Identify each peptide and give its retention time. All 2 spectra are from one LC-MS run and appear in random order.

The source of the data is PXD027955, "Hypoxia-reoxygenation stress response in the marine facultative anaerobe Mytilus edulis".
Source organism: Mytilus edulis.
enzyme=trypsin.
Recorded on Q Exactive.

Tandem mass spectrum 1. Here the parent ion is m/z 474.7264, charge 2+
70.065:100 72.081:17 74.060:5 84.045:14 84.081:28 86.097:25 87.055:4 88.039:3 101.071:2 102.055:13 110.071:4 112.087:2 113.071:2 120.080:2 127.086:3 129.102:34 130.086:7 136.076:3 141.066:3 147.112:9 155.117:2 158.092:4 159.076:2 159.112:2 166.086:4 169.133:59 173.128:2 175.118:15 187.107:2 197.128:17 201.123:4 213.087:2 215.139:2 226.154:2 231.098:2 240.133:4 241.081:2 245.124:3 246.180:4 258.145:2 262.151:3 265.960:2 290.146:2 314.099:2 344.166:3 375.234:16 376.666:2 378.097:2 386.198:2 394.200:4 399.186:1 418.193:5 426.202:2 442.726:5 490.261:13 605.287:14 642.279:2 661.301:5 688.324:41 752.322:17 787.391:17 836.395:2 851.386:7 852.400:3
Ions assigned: 175.12 [y1 +R], 262.15 [y2 +S], 375.23 [y3 +L], 490.26 [y4 +D], 605.29 [y5 +D], 752.32 [y6 +M[Oxidation]], 376.67 [y6++], 851.39 [y7 +V], 426.20 [y7++], 197.13 [b2 +PV], 344.17 [b3 +M[Oxidation]], 158.09 [y1-NH3], 245.12 [y2-NH3], 688.32 [y6-CH4SO], 787.39 [y7-CH4SO], 394.20 [y7-CH4SO++], 169.13 [a2], 442.73 [precursor-CH4SO++], 173.13 [internal LS-CO], 201.12 [internal LS], 378.10 [internal M[Oxidation]DD], 70.07 [imm. P], 72.08 [imm. V], 86.10 [imm. L/I], 88.04 [imm. D], 112.09 [imm. R-NH3]
Proposed sequence: PVM[Oxidation]DDLSR (confidence 99%)
tR = 29.3 min

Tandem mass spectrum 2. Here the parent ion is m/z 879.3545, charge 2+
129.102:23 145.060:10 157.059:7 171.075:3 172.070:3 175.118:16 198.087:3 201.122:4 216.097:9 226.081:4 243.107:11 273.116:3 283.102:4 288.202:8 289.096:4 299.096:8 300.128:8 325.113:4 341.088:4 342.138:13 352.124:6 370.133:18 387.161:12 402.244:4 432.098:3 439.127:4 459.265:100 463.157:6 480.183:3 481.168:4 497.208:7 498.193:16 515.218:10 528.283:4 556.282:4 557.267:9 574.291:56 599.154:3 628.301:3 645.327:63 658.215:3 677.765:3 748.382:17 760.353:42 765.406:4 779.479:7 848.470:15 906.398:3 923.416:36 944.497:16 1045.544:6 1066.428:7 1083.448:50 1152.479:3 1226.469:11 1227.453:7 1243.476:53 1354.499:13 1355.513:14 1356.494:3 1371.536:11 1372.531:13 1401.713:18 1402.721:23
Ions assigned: 175.12 [y1 +R], 288.20 [y2 +L], 402.24 [y3 +N], 459.27 [y4 +G], 574.29 [y5 +N[Deamidated]], 645.33 [y6 +A], 760.35 [y7 +D], 923.42 [y8 +Y], 1083.45 [y9 +C[Carbamidomethyl]], 1243.48 [y10 +C[Carbamidomethyl]], 1371.54 [y11 +Q], 145.06 [b2 +SG], 216.10 [b3 +A], 273.12 [b4 +G], 387.16 [b5 +N], 515.22 [b6 +Q], 557.27 [y5-NH3], 628.30 [y6-NH3], 906.40 [y8-NH3], 1066.43 [y9-NH3], 1354.50 [y11-NH3], 198.09 [b3-H2O], 370.13 [b5-NH3], 497.21 [b6-H2O], 498.19 [b6-NH3], 658.22 [b7-NH3], 172.07 [internal GN], 243.11 [internal NQ], 289.10 [internal QC[Carbamidomethyl]], 300.13 [internal GNQ], 439.13 [internal C[Carbamidomethyl]YD], 599.15 [internal C[Carbamidomethyl]C[Carbamidomethyl]YD], 1355.51 [y11-NH3 13C], 1372.53 [y11 13C]
Proposed sequence: SGAGNQC[Carbamidomethyl]C[Carbamidomethyl]YDAN[Deamidated]GNLR (confidence 99%)
tR = 44.0 min